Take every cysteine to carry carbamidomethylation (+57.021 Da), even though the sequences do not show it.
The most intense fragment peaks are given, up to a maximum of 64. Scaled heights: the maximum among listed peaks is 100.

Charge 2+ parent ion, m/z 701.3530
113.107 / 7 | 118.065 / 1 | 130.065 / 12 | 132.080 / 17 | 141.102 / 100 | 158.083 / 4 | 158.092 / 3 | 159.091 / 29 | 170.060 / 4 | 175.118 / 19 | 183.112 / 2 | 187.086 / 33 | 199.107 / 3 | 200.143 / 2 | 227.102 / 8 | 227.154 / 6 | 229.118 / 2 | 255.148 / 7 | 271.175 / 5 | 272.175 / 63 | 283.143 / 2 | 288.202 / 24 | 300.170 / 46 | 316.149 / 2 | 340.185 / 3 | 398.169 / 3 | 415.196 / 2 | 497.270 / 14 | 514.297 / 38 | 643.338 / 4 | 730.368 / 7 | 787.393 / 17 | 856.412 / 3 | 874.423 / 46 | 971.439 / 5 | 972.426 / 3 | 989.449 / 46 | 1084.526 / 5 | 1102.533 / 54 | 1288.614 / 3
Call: LWLDSGSEPELR (confident, 99%)
Modified residues: none
Elemental formula: C62H96N16O21
Explained intensity: 69%
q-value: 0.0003
Protein: Alpha-1B-glycoprotein (A1bg, Q9EPH1)
Protein positions: 21-32
Observed mass: 1400.691 Da
Peptide ends: one end was not made by the enzyme
Order not shown by the fragments: P9-E10
Fragment matches: y1 at 175.118 | y2 at 288.202 | y4 at 514.297 | y5 at 643.338 | y6 at 730.368 | y7 at 787.393 | y8 at 874.423 | y9 at 989.449 | y10 at 1102.533 | y11 at 1288.614 | b2 at 300.170 | y1-NH3 at 158.092 | y2-NH3 at 271.175 | y4-NH3 at 497.270 | y8-H2O at 856.412 | y9-H2O at 971.439 | y9-NH3 at 972.426 | y10-H2O at 1084.526 | a2 at 272.175 | internal-EP-CO at 199.107 | internal-EP at 227.102 | internal-LD at 229.118 | internal-LDS at 316.149 | internal-PEL at 340.185 | internal-WLD at 415.196 | W immonium at 159.091

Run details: Organism: Rattus norvegicus. The sample: method: nanoLC-MS/MS, data-dependent acquisition, label-free. Proteins were digested with trypsin.